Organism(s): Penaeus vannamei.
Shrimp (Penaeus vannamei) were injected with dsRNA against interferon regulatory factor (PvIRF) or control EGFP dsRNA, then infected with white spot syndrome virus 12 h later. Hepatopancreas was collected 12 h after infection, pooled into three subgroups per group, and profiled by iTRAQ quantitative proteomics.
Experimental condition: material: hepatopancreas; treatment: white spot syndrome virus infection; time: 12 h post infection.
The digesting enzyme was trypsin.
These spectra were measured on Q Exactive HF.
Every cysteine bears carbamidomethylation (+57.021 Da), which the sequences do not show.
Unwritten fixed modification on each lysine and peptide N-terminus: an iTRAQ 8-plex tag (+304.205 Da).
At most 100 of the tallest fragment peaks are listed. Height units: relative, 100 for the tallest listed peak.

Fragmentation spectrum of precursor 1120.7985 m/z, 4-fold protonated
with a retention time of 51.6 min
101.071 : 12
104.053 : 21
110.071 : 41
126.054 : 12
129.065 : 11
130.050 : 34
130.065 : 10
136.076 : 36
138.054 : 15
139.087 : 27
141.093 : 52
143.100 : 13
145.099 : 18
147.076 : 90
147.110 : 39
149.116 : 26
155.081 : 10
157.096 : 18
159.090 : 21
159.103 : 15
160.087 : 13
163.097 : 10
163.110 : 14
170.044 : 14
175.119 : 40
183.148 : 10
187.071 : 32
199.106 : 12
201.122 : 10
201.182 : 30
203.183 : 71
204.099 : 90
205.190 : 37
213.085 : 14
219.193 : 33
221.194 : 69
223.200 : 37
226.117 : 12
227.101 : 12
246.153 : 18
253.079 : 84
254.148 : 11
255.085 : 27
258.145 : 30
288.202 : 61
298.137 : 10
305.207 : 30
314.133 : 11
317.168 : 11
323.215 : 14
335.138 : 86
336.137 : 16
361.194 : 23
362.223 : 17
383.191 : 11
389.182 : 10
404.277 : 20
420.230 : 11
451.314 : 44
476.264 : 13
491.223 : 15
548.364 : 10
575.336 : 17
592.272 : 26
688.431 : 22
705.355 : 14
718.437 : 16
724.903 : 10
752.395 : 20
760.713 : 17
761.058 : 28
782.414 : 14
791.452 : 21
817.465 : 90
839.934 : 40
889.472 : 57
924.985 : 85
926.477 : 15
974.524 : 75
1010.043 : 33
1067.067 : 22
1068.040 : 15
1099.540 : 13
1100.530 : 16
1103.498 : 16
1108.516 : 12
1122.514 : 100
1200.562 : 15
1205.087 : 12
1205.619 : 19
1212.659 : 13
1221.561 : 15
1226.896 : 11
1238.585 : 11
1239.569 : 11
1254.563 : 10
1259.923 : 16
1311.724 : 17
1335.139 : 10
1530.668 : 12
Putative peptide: GNVLEPQGIVHDDVAVANM(ox)EMECDNGKEVITGVMGQ (prob. 0.60); alternatively GNVLEPQGIVHDDVAVANMEM(ox)ECDNGKEVITGVMGQ (prob. 0.35)
Protein: Uncharacterized protein (C7M84_007383, A0A3R7QPS5); Neutral mass: 4479.165 Da
Interpreted peaks (first sequence): y1 +Q = 147.076, y2 +G = 204.099, y3 +M = 335.138, y5 +GV = 491.223, y6 +T = 592.272, y7 +I = 705.355, b3 +GNV = 575.336, b4 +L = 688.431, b5 +E = 817.465, b9 = 1212.659, b10 +V = 1311.724, b11++ +H = 724.903, b12++ +D = 782.414, b13++ +D = 839.934, b14++ +V = 889.472, b15++ +A = 924.985, b16++ +V = 974.524, b17++ +A = 1010.043, b18++ +N = 1067.067, b20++ +M(ox)E = 1205.087, b22++ +ME = 1335.139, y1-H2O = 129.065, y1-NH3 = 130.050, y2-NH3 = 187.071, internal TGV = 258.145, internal TGVM = 389.182, internal GKEV = 718.437, imm(Q) = 101.071, imm(M) = 104.053, imm(H) = 110.071